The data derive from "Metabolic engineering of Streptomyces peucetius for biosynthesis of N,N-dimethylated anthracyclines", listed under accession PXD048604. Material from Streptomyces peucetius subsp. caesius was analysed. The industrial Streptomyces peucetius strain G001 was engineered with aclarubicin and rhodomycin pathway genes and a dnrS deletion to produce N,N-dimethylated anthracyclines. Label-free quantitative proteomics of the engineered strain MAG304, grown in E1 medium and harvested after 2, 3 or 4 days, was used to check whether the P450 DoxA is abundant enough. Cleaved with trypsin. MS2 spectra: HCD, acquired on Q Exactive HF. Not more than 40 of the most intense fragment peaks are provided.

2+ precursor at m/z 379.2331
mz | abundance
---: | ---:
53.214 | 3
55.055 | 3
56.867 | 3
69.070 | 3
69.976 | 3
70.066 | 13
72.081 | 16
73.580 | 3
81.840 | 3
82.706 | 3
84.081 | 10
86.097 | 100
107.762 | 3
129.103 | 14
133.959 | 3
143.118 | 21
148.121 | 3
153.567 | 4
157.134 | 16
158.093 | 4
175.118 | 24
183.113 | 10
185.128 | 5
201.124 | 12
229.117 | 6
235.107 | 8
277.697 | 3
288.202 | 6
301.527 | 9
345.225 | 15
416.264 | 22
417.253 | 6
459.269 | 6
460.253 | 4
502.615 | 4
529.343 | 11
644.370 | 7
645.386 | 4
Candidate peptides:
  LDLAGLR (0.65)
  LDIAAVR (0.25)
More than one peptide fits the precursor and some of the fragments.
Precursor neutral mass: 756.452 Da
Fragment assignments, assuming the first:
y1: 175.118
y2: 288.202
y3: 345.225
y4: 416.264
y5: 529.343
y6: 644.370
b2: 229.117
y1-NH3: 158.093
a2: 201.124
int LA-CO: 157.134
int LA: 185.128
imm(L/I): 86.097